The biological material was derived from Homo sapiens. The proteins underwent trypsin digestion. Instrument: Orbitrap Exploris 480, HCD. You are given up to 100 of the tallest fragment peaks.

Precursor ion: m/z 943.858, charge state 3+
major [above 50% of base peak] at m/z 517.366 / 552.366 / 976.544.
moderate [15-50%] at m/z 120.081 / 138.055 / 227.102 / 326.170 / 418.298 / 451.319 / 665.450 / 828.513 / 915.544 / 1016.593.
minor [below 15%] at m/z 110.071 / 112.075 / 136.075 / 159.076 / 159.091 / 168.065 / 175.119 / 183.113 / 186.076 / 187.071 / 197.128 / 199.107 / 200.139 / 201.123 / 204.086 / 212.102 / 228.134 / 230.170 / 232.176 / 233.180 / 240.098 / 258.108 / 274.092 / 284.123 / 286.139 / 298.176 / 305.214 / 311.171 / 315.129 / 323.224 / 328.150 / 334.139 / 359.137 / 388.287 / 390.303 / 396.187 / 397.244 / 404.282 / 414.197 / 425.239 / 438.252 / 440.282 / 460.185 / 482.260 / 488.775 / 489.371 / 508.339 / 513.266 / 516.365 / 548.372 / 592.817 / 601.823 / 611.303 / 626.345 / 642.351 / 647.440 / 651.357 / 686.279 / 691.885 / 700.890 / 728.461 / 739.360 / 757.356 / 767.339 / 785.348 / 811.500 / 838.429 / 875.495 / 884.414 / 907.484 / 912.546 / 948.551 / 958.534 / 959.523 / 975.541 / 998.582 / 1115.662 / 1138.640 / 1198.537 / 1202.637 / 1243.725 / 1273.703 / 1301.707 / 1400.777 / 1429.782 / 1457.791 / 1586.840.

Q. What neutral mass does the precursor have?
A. (m/z − 1.00728) × 3 = 2828.552 Da.

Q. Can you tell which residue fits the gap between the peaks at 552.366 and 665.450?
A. Peak-to-peak difference 113.084; matches leucine or isoleucine (L/I), residue mass 113.084.

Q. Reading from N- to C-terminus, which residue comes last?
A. Residue: lysine (K).

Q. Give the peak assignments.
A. y1 +K[+304.2071] (451.319), y2 +T (552.366), y3 +L (665.450), y4 +Y (828.513), y5 +S (915.544), y6 +T (1016.593), y7 +V (1115.662), y8 +Q (1243.725), y10 +GE (1429.782), b1 +[+304.2071]-L (418.298), b2 +V (517.366), b4 +PN (728.461), b5 +M[+15.9949] (875.495), b6 +T (976.544), b8 +PE (1202.637), b9 +V (1301.707), b10 +V (1400.777), b11 +G (1457.791), b12 +E (1586.840), y3-18 (647.440), y6-18 (998.582), b5-64 (811.500), b6-64 (912.546), b6-18 (958.534), b6-17 (959.523), b8-64 (1138.640), a1 (390.303), a2 (489.371), a6 (948.551), a9 (1273.703), internal GE-28 (159.076), internal VT-18 (183.113), internal GE (187.071), internal VP (197.128), internal TP (199.107), internal QV-28 (200.139), internal VT (201.123), internal PN (212.102), internal PE (227.102), internal QV (228.134), internal EQ-18 (240.098), internal EQ (258.108), internal VGE (286.139), internal VPN (311.171), internal GEQ (315.129), internal PEV (326.170), internal TPE (328.150), internal PNM[+15.9949] (359.137), internal VGEQ (414.197), internal PEVV (425.239), internal PNM[+15.9949]T (460.185), internal PEVVG (482.260), internal PEVVGE (611.303), internal PNM[+15.9949]TPE (686.279), immonium Y (136.075), whole tag (305.214)

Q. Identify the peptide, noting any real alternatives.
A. [+304.2071]-LVPNM[+15.9949]TPEVVGEQVTSYLTK[+304.2071]
Confidence: 99%

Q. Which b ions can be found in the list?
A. b1, b2, b4, b5, b6, b8, b9, b10, b11 and b12.

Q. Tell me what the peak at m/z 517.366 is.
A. m/z 517.366 is identified as b2, representing the first 2 residues (LV), charge 1+.

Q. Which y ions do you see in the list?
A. y1, y2, y3, y4, y5, y6, y7, y8 and y10.